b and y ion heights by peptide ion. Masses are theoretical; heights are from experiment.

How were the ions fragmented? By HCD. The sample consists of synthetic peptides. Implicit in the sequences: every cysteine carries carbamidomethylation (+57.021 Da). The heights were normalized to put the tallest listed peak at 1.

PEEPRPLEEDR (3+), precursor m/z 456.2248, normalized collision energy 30
948.48 , 0.01 = b8; 758.37 , 0.11 = y6; 661.32 , 0.01 = y5;
635.31 , 1.00 = y10^2; 609.30 , 0.01 = b5; 596.78 , 0.02 = b10^2;
570.79 , 0.33 = y9^2; 548.23 , 0.03 = y4; 539.26 , 0.01 = b9^2;
506.26 , 1.00 = y8^2; 474.74 , 0.01 = b8^2; 457.74 , 0.02 = y7^2;
419.19 , 0.04 = y3; 410.22 , 0.01 = b7^2; 379.69 , 0.02 = y6^2;
356.15 , 0.07 = b3; 305.15 , 0.02 = b5^2; 290.15 , 0.10 = y2;
227.10 , 0.16 = b2; 175.12 , 0.14 = y1

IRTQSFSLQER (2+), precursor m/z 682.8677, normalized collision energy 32
1190.62 , 0.44 = b10; 1095.54 , 0.90 = y9; 1061.57 , 0.33 = b9;
994.50 , 0.28 = y8; 933.52 , 0.40 = b8; 866.44 , 0.52 = y7;
820.43 , 0.31 = b7; 779.40 , 0.25 = y6; 733.40 , 0.19 = b6;
632.34 , 0.21 = y5; 626.33 , 0.16 = y10^2; 499.30 , 0.05 = b4;
432.22 , 0.05 = y3; 371.24 , 0.06 = b3; 270.19 , 0.30 = b2;
175.12 , 1.00 = y1

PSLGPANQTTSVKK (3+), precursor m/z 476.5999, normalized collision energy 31
1130.62 , 0.09 = y11; 1073.59 , 0.04 = y10; 976.54 , 0.11 = y9;
905.51 , 0.18 = y8; 791.46 , 0.25 = y7; 765.39 , 0.11 = b8;
665.87 , 0.33 = y13^2; 663.40 , 1.00 = y6; 637.33 , 0.24 = b7;
622.35 , 0.24 = y12^2; 565.81 , 0.71 = y11^2; 562.36 , 0.81 = y5;
537.30 , 0.38 = y10^2; 523.29 , 0.57 = b6; 488.77 , 0.02 = y9^2;
461.31 , 0.30 = y4; 453.26 , 0.16 = y8^2; 452.25 , 0.10 = b5;
396.23 , 0.04 = y7^2; 374.28 , 0.11 = y3; 355.20 , 0.92 = b4;
332.21 , 0.07 = y6^2; 298.18 , 0.10 = b3; 281.68 , 0.05 = y5^2;
275.21 , 0.33 = y2; 231.16 , 0.01 = y4^2; 185.09 , 0.41 = b2;
147.11 , 0.24 = y1

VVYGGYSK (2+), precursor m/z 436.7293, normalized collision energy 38
773.38 , 0.14 = y7; 674.31 , 1.00 = y6; 511.25 , 0.78 = y5;
454.23 , 0.25 = y4; 397.21 , 0.29 = y3; 234.14 , 0.97 = y2;
199.14 , 0.40 = b2; 147.11 , 0.57 = y1

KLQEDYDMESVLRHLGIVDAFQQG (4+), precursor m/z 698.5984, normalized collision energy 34
1230.61 , 0.02 = b21^2; 1157.08 , 0.07 = b20^2; 1121.56 , 0.06 = b19^2;
1064.05 , 0.01 = b18^2; 1014.51 , 0.07 = b17^2; 957.97 , 0.09 = b16^2;
929.46 , 0.04 = b15^2; 892.40 , 0.06 = b7; 872.92 , 0.07 = b14^2;
863.43 , 0.03 = b22^3; 820.75 , 0.02 = b21^3; 804.39 , 0.04 = b13^2;
771.72 , 0.34 = b20^3; 748.04 , 1.00 = b19^3; 709.70 , 0.09 = b18^3;
676.68 , 0.18 = b17^3; 670.86 , 0.02 = y12^2; 638.98 , 0.30 = b16^3;
619.98 , 0.04 = b15^3; 614.31 , 0.04 = b5; 582.28 , 0.02 = b14^3;
576.75 , 0.01 = b9^2; 499.29 , 0.02 = b4; 446.71 , 0.01 = b7^2;
370.24 , 0.03 = b3; 332.16 , 0.02 = y3; 242.19 , 0.04 = b2;
204.10 , 0.25 = y2

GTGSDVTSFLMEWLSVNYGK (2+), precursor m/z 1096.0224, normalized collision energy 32
1674.82 , 0.20 = y14; 1573.77 , 0.22 = y13; 1486.74 , 0.12 = y12;
1339.67 , 0.23 = y11; 1226.59 , 0.42 = y10; 1095.55 , 0.27 = y9;
966.50 , 0.44 = y8; 780.43 , 0.48 = y7; 667.34 , 1.00 = y6;
618.27 , 0.15 = b7; 580.31 , 0.34 = y5; 517.23 , 0.18 = b6;
481.24 , 0.84 = y4; 418.16 , 0.31 = b5; 367.20 , 0.63 = y3;
204.13 , 0.47 = y2; 159.08 , 0.24 = b2; 147.11 , 0.42 = y1

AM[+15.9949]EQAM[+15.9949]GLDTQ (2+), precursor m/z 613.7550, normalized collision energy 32
979.39 , 0.05 = b9; 864.36 , 0.08 = b8; 751.27 , 0.14 = b7;
694.25 , 0.10 = b6; 680.29 , 0.05 = y6; 547.22 , 0.17 = b5;
533.26 , 0.07 = y5; 476.18 , 0.11 = b4; 363.15 , 0.08 = y3;
348.12 , 0.19 = b3; 248.12 , 0.64 = y2; 219.08 , 0.29 = b2;
147.08 , 1.00 = y1

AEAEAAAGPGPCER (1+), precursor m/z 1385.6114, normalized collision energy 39
1185.53 , 0.43 = y12; 985.45 , 0.69 = y10; 843.38 , 0.15 = y8;
772.34 , 0.29 = y7; 715.32 , 0.48 = y6; 618.27 , 0.13 = y5;
561.24 , 0.29 = y4; 543.24 , 0.24 = b6; 472.20 , 0.25 = b5;
401.17 , 0.22 = b4; 304.16 , 0.14 = y2; 272.12 , 0.84 = b3;
201.09 , 0.78 = b2; 175.12 , 1.00 = y1

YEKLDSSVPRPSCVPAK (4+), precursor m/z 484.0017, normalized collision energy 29
823.38 , 0.10 = b7; 809.90 , 0.01 = b14^2; 760.36 , 0.02 = b13^2;
756.90 , 0.05 = y14^2; 736.35 , 0.02 = b6; 700.35 , 0.04 = y13^2;
649.32 , 0.06 = b5; 642.84 , 0.04 = y12^2; 599.32 , 0.09 = y11^2;
590.65 , 0.07 = y16^3; 555.81 , 0.08 = y10^2; 547.63 , 0.05 = y15^3;
534.29 , 0.01 = b4; 506.27 , 1.00 = y9^2; 461.73 , 0.01 = b8^2;
414.27 , 0.01 = y4; 337.85 , 0.04 = y9^3; 325.16 , 0.02 = b5^2;
315.20 , 0.10 = y3; 293.11 , 0.02 = b2; 218.15 , 0.01 = y2;
211.11 , 0.02 = b3^2; 147.11 , 0.06 = y1

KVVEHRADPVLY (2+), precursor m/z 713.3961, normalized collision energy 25
1297.69 , 0.02 = y11; 1244.71 , 0.01 = b11; 1198.62 , 0.13 = y10;
1131.63 , 0.08 = b10; 1099.55 , 0.08 = y9; 970.51 , 0.10 = y8;
935.51 , 0.41 = b8; 833.45 , 0.04 = y7; 820.48 , 0.02 = b7;
749.44 , 0.02 = b6; 649.35 , 0.07 = y11^2; 622.86 , 1.00 = b11^2;
599.81 , 0.06 = y10^2; 593.34 , 0.02 = b5; 566.32 , 0.59 = b10^2;
516.78 , 0.06 = b9^2; 491.29 , 0.31 = y4; 468.26 , 0.15 = b8^2;
456.28 , 0.04 = b4; 327.24 , 0.04 = b3; 295.17 , 0.14 = y2;
228.17 , 0.04 = b2; 182.08 , 0.03 = y1